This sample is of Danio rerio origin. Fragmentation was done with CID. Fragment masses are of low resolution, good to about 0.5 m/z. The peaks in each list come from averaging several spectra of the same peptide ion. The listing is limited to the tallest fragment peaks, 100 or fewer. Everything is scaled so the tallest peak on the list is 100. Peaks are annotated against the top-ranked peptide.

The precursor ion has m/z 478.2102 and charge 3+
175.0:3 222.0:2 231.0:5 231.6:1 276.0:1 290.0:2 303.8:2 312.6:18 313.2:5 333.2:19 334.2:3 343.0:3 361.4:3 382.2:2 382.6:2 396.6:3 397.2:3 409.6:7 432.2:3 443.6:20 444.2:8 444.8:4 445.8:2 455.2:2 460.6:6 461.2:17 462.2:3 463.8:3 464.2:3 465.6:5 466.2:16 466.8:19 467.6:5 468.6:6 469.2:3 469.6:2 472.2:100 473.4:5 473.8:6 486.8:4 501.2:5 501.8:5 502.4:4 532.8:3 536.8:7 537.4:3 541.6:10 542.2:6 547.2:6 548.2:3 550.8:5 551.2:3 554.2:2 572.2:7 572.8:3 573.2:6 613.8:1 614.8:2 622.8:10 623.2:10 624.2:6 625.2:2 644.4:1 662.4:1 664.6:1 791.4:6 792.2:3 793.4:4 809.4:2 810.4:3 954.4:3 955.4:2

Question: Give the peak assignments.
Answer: 175.0 is y1 +R, 333.2 is y3 +GT, 461.2 is y4 +Q, 312.6 is y5^2 +Y, 443.6 is y7^2 +DF, 501.2 is y8^2 +D, 536.8 is y9^2 +A, 572.2 is y10^2 +A, 623.2 is y11^2 +T, 432.2 is b5, 547.2 is b6 +D, 541.6 is b10-H2O^2, 472.2 is precursor-H2O^3, 462.2 is y4 M+1, 548.2 is b6 M+1

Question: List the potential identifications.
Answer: GMTAADDFYQGTR
Assignment confidence: near certain
Competing matches: nothing close

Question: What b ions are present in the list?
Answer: b5 and b6.

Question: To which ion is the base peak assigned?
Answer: The ion precursor-H2O^3 gives the peak at m/z 472.2; it corresponds to the whole peptide after loss of water.

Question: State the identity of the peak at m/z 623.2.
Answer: The m/z 623.2 peak is y11^2, meaning the last 11 residues (TAADDFYQGTR), charge 2+.